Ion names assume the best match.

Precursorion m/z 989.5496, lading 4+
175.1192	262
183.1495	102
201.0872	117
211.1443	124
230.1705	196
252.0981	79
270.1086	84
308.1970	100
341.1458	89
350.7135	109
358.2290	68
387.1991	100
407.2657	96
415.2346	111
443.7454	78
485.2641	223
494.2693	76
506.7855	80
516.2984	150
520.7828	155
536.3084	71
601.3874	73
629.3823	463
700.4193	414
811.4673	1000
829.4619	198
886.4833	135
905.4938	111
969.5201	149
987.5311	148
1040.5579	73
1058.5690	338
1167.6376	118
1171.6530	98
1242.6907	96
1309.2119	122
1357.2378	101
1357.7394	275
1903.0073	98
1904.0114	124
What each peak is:
- 175.1192: y_1
- 387.1991: y_3
- 811.4673: y_7
- 1167.6376: y_11
- 1357.2378: y_22 2+
- 358.2290: b_1
- 516.2984: b_3
- 629.3823: b_4
- 700.4193: b_5
- 829.4619: b_6
- 886.4833: b_7
- 987.5311: b_8
- 1058.5690: b_9
- 1171.6530: b_10
- 1242.6907: b_11
- 969.5201: b_8-H2O
- 1040.5579: b_9-H2O
- 601.3874: a_4
- 183.1495: internal PL-CO
- 201.0872: internal AE
- 211.1443: internal PL
- 270.1086: internal GDP
- 308.1970: internal PPL
- 407.2657: internal PPLV
- 536.3084: internal PPLVE
- 230.1705: tag ion
- 1357.7394: y_22 2+ M+1
Peptide matches:
1) [+229.1629]-QTGIAEGTAIAPPLVEFYLK[+229.1629]DDALGDPLLTPDR	probable
Modifications: a TMT 6/10/11-plex tag on the N-terminus and a TMT 6/10/11-plex tag on K20 | Chemical formula: C174[13C]8H290N40[15N]2O55 | Theoretical neutral mass: 3954.1396 Da | Precursor mass error: +7.5 ppm | Bonds covered: 14 of 32 | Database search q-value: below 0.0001 | Neutral mass: 3954.169 Da | Stretches of unproven order: T2-G3, P12-D22, A23-D26, P27-T30, P31-D32

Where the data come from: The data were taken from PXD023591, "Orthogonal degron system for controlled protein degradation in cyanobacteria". The specimen is from Synechococcus elongatus PCC 7942 = FACHB-805. The sample: strain: PCC 7942; method: TMT labelling, nanoLC-MS/MS Q Exactive HF-X, HCD DDA; mixed conditions: uninduced, 2 h induced, 4 h induced degron system (3 replicates each). Digestion of the proteins employed trypsin.